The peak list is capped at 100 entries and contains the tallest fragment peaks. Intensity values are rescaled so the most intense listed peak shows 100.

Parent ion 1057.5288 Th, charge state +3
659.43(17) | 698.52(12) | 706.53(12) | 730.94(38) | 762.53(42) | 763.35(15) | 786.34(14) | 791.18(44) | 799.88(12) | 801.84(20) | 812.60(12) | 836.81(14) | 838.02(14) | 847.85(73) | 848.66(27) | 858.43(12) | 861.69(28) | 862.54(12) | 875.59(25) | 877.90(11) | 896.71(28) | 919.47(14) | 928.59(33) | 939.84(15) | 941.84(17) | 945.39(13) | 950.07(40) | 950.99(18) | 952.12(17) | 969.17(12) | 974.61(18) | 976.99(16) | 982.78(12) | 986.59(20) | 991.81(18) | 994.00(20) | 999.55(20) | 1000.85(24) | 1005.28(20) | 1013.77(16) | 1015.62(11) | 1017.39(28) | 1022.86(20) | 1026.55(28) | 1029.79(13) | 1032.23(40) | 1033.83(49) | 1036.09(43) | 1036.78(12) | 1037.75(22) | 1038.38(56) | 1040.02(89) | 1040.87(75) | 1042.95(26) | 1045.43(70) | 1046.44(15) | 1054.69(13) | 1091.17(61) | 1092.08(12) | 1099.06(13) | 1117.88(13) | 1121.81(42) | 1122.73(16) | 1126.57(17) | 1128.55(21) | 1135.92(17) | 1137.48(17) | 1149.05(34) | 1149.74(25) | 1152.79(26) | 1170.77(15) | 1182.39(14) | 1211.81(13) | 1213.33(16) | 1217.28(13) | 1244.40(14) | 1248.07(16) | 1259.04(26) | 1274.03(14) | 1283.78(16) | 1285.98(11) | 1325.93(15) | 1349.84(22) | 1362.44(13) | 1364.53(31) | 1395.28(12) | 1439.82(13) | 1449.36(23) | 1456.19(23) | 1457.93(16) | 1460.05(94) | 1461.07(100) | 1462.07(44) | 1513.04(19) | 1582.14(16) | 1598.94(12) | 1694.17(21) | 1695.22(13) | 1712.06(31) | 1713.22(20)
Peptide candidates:
#1 DGNVSGEDTPPTIDVTIPLQFLVDDSGQLK [0.90]
Chemical formula: C138H220N34O51; Error: -0.7 ppm; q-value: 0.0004; Stretches of unproven order: D1-S5, G6-E7, D8-T9, P10-T12, D14-T16, P18-Q20, D24-L29
Annotation: 762.53 y7 | 861.69 y8 | 974.61 y9 | 1121.81 y10 | 1460.05 y13 | 1149.05 y21++ | 1349.84 y25++ | 659.43 b7 | 875.59 b9 | 1170.77 b12 | 1283.78 b13 | 1598.94 b16 | 1712.06 b17 | 1513.04 b29++ | 791.18 b16-H2O++ | 847.85 b17-H2O++ | 763.35 y7 13C | 862.54 y8 13C | 1122.73 y10 13C | 1461.07 y13 13C | 1713.22 b17 13C

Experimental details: The sample under study is from Selaginella moellendorffii. Conditions of this sample: run type: fraction series; material: green tissue; extract: native protein extract, size exclusion chromatography; fraction: SEC fraction 05. Enzymatic digestion was performed using trypsin. Acquisition was done on Orbitrap Fusion Lumos. Fragments were measured at unit resolution, so match them within 0.5 m/z.